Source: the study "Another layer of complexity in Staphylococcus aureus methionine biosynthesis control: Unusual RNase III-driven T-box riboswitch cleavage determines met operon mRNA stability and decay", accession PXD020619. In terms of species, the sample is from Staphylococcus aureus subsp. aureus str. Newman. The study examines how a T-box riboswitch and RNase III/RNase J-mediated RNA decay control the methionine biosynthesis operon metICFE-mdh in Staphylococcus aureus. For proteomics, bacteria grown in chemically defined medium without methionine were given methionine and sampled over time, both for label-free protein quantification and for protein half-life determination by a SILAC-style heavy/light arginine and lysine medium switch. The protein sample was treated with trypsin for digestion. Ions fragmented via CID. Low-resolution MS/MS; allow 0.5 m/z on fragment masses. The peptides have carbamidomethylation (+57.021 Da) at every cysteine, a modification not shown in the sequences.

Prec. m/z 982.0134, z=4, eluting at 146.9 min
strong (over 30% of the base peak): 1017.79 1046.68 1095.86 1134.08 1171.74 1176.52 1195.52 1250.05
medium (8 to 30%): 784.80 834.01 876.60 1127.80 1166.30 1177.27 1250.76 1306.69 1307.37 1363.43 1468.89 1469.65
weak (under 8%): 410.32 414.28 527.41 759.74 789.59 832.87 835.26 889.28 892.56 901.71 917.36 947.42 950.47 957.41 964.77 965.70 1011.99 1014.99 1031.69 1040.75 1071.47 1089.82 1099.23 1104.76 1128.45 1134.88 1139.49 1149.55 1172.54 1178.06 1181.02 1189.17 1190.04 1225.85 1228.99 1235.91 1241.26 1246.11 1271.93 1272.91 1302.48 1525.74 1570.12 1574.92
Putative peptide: GADVAIDFSNPNLLFPLLDEDFHLPLVVATTGEKEK (90%)
Elemental formula: C180H278N42O56
Monoisotopic mass: 3924.0197 Da
Matched intensity: 48%
Cleavages seen: 9 of 35
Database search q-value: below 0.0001
Organism: Staphylococcus aureus
Measured neutral mass: 3924.024 Da
Order not fixed by the main ion series: G1-A5, D7-F8, N10-L13, L17-E20, D21-K36
Fragment assignments:
- 414.28: b5
- 527.41: b6
- 784.80: y21^3+
- 876.60: b9
- 892.56: y16^2+
- 1046.68: y28^3+
- 1127.80: y20^2+
- 1134.08: y30^3+
- 1171.74: y31^3+
- 1176.52: y21^2+
- 1250.05: y22^2+
- 1306.69: y23^2+
- 1574.92: b15